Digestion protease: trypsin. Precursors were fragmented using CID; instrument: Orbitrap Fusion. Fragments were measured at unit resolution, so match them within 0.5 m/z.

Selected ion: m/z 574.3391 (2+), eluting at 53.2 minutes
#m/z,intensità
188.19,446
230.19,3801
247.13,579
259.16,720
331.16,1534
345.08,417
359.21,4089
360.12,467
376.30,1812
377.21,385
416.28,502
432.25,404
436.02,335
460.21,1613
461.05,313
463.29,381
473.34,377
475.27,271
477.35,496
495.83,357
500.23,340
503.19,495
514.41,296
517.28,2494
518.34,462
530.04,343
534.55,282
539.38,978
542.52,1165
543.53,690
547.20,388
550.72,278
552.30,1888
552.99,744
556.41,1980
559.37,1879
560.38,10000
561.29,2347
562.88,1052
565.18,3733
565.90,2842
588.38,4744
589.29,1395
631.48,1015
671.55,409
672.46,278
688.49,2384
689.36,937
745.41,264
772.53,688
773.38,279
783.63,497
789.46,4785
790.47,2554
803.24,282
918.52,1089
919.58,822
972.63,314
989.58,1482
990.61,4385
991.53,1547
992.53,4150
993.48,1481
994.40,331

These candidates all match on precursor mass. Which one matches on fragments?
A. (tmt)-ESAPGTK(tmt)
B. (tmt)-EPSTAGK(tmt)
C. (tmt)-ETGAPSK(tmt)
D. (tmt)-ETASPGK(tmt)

Choice C, (tmt)-ETGAPSK(tmt). Matched b and y ions: 9 for A, 5 for B, 12 for C and 8 for D.

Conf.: firm
Peak labels: a1 = 331.16 | b1 = 359.21 | b1 isotope = 360.12 | y1 = 376.30 | y1 isotope = 377.21 | a2 = 432.25 | b2 = 460.21 | b2 isotope = 461.05 | y2 = 463.29 | b3 = 517.28 | b3 isotope = 518.34 | y3 = 560.38 | y3 isotope = 561.29 | precursor-H2O^2 = 565.18 | b4 = 588.38 | b4 isotope = 589.29 | y4 = 631.48 | y5 = 688.49 | y5 isotope = 689.36 | y6 = 789.46 | y6 isotope = 790.47